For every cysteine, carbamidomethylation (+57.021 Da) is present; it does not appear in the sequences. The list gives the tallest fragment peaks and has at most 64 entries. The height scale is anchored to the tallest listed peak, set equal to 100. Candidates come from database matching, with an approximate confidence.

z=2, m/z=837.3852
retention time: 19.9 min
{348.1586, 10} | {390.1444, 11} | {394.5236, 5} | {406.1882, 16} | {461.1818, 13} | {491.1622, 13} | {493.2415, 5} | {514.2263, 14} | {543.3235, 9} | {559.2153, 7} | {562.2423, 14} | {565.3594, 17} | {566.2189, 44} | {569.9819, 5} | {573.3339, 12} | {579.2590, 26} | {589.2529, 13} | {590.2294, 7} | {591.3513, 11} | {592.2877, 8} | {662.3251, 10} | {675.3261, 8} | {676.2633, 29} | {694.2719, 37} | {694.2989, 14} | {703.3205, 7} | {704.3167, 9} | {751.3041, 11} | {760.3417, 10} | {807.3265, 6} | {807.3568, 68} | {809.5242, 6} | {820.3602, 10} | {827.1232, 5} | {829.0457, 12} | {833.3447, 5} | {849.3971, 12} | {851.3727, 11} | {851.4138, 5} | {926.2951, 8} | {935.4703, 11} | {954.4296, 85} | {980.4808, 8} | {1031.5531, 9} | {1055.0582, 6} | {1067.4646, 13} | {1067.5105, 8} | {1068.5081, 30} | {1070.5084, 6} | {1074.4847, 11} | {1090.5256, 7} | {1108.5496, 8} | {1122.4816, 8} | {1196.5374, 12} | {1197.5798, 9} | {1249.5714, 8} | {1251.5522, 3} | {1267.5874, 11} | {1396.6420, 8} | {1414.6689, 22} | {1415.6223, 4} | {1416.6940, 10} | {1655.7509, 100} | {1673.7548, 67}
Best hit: QMFAELFLQCDSGK
Confidence in the match: secure, 99%
Other candidates: none
PTMs: only the fixed ones
Chemical formula: C73H112N18O23S2
Calculated monoisotopic mass: 1672.7589 Da
Precursor mass error: -1.8 ppm
Matched intensity: 49%
Bonds covered: 9 of 13
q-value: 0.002
Taxon: Mus musculus
Measured neutral mass: 1672.756 Da
Residues whose order the peaks leave open: Q1-M2, D11-K14
Ions assigned:
{348.1586, 10} [?] | {390.1444, 11} [b3-NH3] | {394.5236, 5} [?] | {406.1882, 16} [y4] | {461.1818, 13} [b4-NH3] | {491.1622, 13} [?] | {493.2415, 5} [?] | {514.2263, 14} [?] | {543.3235, 9} [?] | {559.2153, 7} [?] | {562.2423, 14} [?] | {565.3594, 17} [?] | {566.2189, 44} [y5] | {569.9819, 5} [?] | {573.3339, 12} [?] | {579.2590, 26} [?] | {589.2529, 13} [?] | {590.2294, 7} [b5-NH3] | {591.3513, 11} [?] | {592.2877, 8} [?] | {662.3251, 10} [?] | {675.3261, 8} [?] | {676.2633, 29} [y6-H2O] | {694.2719, 37} [y6] | {694.2989, 14} [?] | {703.3205, 7} [b6-NH3] | {704.3167, 9} [?] | {751.3041, 11} [?] | {760.3417, 10} [?] | {807.3265, 6} [?] | {807.3568, 68} [y7] | {809.5242, 6} [?] | {820.3602, 10} [?] | {827.1232, 5} [?] | {829.0457, 12} [?] | {833.3447, 5} [?] | {849.3971, 12} [b7-H2O] | {851.3727, 11} [?] | {851.4138, 5} [?] | {926.2951, 8} [?] | {935.4703, 11} [?] | {954.4296, 85} [y8] | {980.4808, 8} [b8] | {1031.5531, 9} [?] | {1055.0582, 6} [?] | {1067.4646, 13} [?] | {1067.5105, 8} [y9] | {1068.5081, 30} [?] | {1070.5084, 6} [?] | {1074.4847, 11} [?] | {1090.5256, 7} [b9-H2O] | {1108.5496, 8} [b9] | {1122.4816, 8} [?] | {1196.5374, 12} [y10] | {1197.5798, 9} [?] | {1249.5714, 8} [y11-H2O] | {1251.5522, 3} [b10-NH3] | {1267.5874, 11} [y11] | {1396.6420, 8} [y12-H2O] | {1414.6689, 22} [y12] | {1415.6223, 4} [?] | {1416.6940, 10} [?] | {1655.7509, 100} [?] | {1673.7548, 67} [precursor]

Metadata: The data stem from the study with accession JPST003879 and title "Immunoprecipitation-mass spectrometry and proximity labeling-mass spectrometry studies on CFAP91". organism=Mus musculus. Conditions of this sample: method: nanoLC-MS/MS, timsTOF Pro. The proteins had been digested by trypsin.